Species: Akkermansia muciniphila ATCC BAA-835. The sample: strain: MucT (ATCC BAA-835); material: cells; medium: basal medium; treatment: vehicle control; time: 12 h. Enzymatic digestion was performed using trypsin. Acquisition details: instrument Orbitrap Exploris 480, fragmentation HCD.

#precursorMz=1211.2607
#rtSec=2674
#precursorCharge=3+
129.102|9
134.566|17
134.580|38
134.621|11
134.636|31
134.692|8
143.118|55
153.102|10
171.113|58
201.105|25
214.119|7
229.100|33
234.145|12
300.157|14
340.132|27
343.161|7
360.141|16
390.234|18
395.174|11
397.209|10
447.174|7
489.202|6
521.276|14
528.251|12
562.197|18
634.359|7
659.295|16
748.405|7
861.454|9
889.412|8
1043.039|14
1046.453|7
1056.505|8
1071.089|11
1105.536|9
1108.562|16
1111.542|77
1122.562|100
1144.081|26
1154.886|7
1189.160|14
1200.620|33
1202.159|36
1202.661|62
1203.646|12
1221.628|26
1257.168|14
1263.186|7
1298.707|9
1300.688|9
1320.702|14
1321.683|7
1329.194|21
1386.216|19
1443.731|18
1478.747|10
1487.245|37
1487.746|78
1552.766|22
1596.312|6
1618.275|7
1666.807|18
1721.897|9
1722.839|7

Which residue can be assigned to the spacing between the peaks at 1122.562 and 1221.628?
The gap equals 99.066 and corresponds to valine (V), which has a residue mass of 99.068.

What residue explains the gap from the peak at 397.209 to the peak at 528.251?
The observed gap, 131.042, agrees with the residue mass of methionine (M), 131.040.

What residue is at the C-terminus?
K (lysine).

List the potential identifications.
  AVEPMMSDNGSILAMSYLGSEKVVPNYNLMGVSK: 0.99

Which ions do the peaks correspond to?
y2: 234.145
y4: 390.234
y5: 521.276
y6: 634.359
y7: 748.405
y10: 1122.562
y11: 1221.628
y12: 1320.702
y16: 1721.897
y16²⁺: 861.454
y19²⁺: 1043.039
y20²⁺: 1108.562
y21²⁺: 1144.081
y22²⁺: 1200.620
y23²⁺: 1257.168
y24²⁺: 1300.688
y25²⁺: 1329.194
y26²⁺: 1386.216
y27²⁺: 1443.731
y28²⁺: 1487.245
y29²⁺: 1552.766
y30²⁺: 1618.275
y31²⁺: 1666.807
y31³⁺: 1111.542
b2: 171.113
b3: 300.157
b4: 397.209
b5: 528.251
b6: 659.295
y1-H2O: 129.102
y10-NH3: 1105.536
y28-NH3²⁺: 1478.747
y32-NH3²⁺: 1722.839
b2-H2O: 153.102
a2: 143.118
int. PM-CO: 201.105
int. PM: 229.100
int. PMM: 360.141
int. PMMS: 447.174
y28²⁺ 13C: 1487.746